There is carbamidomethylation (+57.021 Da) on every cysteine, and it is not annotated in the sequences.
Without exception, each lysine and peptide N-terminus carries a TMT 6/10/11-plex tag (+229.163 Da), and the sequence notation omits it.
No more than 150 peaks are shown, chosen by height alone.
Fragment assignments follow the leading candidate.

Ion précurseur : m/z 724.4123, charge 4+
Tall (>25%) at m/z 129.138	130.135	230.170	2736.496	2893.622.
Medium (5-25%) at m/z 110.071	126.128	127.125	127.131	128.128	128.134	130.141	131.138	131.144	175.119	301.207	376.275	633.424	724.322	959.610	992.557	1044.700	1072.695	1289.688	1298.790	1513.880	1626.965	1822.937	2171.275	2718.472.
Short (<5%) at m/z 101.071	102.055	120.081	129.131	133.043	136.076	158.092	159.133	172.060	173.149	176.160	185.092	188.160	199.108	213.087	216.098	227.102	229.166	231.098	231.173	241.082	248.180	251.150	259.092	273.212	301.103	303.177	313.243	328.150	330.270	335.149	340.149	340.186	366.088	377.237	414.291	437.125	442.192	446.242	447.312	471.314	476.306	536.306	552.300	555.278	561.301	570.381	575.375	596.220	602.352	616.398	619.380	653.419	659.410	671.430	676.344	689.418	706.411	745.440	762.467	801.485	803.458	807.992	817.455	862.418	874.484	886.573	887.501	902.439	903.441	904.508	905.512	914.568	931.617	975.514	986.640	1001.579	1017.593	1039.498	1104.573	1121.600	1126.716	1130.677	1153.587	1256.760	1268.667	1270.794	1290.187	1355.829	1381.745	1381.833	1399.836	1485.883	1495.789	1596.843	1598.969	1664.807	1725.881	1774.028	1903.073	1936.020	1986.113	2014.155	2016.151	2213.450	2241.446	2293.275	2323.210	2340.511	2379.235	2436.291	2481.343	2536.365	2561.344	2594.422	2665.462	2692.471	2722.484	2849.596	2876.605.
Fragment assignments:
imm E	102.055
imm F	120.081
reporter	126.128
reporter	127.125
reporter	127.131
reporter	128.128
reporter	128.134
reporter	129.131
reporter	129.138
reporter	130.135
reporter	130.141
reporter	131.138
reporter	131.144
whole tag	230.170
whole tag 13C	231.173
a1	273.212
b1	301.207
internal-PET	328.150
internal-LPE	340.186
y1	376.275
b2	414.291
internal-PETN	442.192
b3	471.314
y7-H2O++	552.300
internal-PETNL	555.278
y7++	561.301
b4	602.352
y3-NH3	616.398
y3	633.424
internal-LGMK	659.410
y4-NH3	745.440
y4	762.467
y5-NH3	874.484
a5	931.617
b5	959.610
y6	992.557
a6	1044.700
b6	1072.695
y7-NH3	1104.573
y7	1121.600
y8	1268.667
a8	1270.794
b8	1298.790
y9	1381.745
b9-H2O	1381.833
b9	1399.836
a10	1485.883
y10	1495.789
b10	1513.880
y11	1596.843
a11	1598.969
b11	1626.965
y12	1725.881
b12	1774.028
y13	1822.937
b13	1903.073
y14	1936.020
b14-H2O	1986.113
y15	2293.275
y17	2481.343
y18	2594.422
Proposed peptide: ALGMKLPETNLFETEETRK (99%)
Chemical formula: C120[13C]12H219N28[15N]3O38S
Protein: Lysine--tRNA ligase (KARS1, Q15046)
Residues the ladder does not order: T14-E15, T17-R18

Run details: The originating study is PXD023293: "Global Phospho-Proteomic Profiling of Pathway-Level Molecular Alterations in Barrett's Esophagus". In terms of species, the sample is from Homo sapiens. Recorded for this sample: material: esophageal biopsy; multiplexed: Barrett's esophagus, paired adjacent normal and non-Barrett's control biopsies. Enzyme: trypsin. Instrument | Q Exactive HF-X. These are deconvoluted peaks, so an ion of higher charge, the precursor included, can appear at its 1+ m/z.